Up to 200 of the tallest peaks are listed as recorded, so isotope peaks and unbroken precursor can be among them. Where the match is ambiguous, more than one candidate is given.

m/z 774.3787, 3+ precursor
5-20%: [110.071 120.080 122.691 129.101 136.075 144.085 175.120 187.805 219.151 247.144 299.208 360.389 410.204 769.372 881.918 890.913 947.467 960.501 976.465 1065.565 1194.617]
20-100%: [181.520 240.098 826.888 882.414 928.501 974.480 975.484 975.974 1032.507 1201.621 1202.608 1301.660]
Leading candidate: EQLGIQDEDVEHGGLGWVSPR
Estimated confidence: 0.99
Also possible: none close
Modified residues: none; Formula: C100H153N29O35; Monoisotopic mass: 2320.1084 Da; Precursor error: +2.5 ppm; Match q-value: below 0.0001; Source protein: Sulfite exporter TauE/SafE protein (TGME49_246178, S8EV39)
Peak labels:
- imm H, 110.071
- y1, 175.120
- b2-H2O, 240.098
- b4-H2O, 410.204
- y14 2+, 769.372
- y15 2+, 826.888
- y16-H2O 2+, 881.918
- y16-H2O 2+ isotope, 882.414
- y16 2+, 890.913
- y9, 928.501
- y17 2+, 947.467
- y18 2+, 975.974
- y19 2+, 1032.507
- y10, 1065.565
- y11, 1194.617

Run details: The sample was taken from Toxoplasma gondii ME49. The study asks how formin 1 (FRM1) in Toxoplasma gondii is positioned at the parasite apex and regulated during the switch from intracellular replication to motility. Proteins bound to beads, likely co-purifying with FRM1, were identified by mass spectrometry; this revealed a complex with a protein methyltransferase. Sample details: strain: ME49; extract: in-gel tryptic digest. Digested with trypsin. Instrument = Orbitrap Eclipse.